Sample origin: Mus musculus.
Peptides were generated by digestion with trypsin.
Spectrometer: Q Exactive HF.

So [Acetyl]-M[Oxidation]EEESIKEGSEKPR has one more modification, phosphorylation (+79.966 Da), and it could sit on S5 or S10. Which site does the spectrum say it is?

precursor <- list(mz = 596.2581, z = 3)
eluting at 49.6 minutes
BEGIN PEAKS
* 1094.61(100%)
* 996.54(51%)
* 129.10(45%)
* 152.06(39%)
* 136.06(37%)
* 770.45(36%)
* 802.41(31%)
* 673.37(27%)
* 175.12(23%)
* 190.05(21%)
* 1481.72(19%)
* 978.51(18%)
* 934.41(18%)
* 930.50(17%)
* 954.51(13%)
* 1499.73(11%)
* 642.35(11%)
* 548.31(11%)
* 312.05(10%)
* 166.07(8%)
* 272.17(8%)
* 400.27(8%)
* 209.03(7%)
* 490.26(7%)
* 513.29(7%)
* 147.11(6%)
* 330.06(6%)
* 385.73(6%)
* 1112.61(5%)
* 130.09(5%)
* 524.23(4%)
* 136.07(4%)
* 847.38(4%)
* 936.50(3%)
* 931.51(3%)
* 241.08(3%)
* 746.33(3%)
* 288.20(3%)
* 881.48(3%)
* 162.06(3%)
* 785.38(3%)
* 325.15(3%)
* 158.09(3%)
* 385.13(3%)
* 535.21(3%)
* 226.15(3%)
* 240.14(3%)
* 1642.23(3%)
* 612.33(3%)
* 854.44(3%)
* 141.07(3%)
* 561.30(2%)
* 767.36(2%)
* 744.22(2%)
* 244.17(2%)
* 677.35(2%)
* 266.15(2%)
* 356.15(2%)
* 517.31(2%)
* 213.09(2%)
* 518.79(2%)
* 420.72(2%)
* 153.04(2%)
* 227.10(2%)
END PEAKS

Answer: S5 ([Acetyl]-M[Oxidation]EEES[Phospho]IKEGSEKPR). y6 at 673.37, y7 at 802.41 and y8 at 930.50 will fit S5 but will not fit S10.

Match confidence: almost certain
Fragment annotation:
y1 175.12
y2 272.17
y3 400.27
y6 673.37
y7 802.41
y8 930.50
b1 190.05
y1-NH3 158.09
y7-NH3 785.38
y9-H2O 2+ 513.29
y10-H3PO4 1112.61
y13-H3PO4 1499.73
a1 162.06